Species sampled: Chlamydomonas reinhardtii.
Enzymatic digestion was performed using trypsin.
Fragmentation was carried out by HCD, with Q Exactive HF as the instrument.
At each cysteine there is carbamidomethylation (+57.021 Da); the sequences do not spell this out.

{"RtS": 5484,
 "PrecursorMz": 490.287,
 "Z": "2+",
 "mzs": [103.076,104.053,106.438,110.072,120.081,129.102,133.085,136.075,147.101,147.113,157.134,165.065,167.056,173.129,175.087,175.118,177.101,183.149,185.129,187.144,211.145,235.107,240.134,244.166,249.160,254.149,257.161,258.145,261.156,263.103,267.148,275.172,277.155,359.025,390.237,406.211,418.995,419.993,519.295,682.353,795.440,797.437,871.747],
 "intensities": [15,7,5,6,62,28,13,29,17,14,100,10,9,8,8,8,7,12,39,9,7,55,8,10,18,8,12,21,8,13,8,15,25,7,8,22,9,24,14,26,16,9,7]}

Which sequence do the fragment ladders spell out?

Precursor m/z 490.287, charge 2+, neutral mass 978.559 Da.

We read the y series from the C-terminus, starting from water plus a proton (19.018):
y1 147.113: +128.095 = K
y2 275.172: +128.059 = Q
y3 406.211: +131.039 = M
y4 519.295: +113.084 = L/I
y5 682.353: +163.058 = Y
y6 795.440: +113.087 = L/I
Last y -> MH+ (whole peptide): 184.13 = a gap, perhaps A + L/I

So far the sequence reads [184.13 Da]LYLMQK, with masses in place of the unread parts. Any L could be I.

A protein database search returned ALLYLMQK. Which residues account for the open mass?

AL weighs 184.121, for the gap of 184.13.
Peptide mass: 978.557 Da (calculated).

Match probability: 0.99
Peaks accounted for: 104.05 imm M | 129.10 y1-H2O | 136.08 imm Y | 147.11 y1 | 157.13 a2 | 185.13 b2 | 249.16 LY-CO internal | 257.16 y2-H2O | 258.15 y2-NH3 | 275.17 y2 | 277.16 LY internal | 390.24 LLY internal | 406.21 y3 | 519.30 y4 | 682.35 y5 | 795.44 y6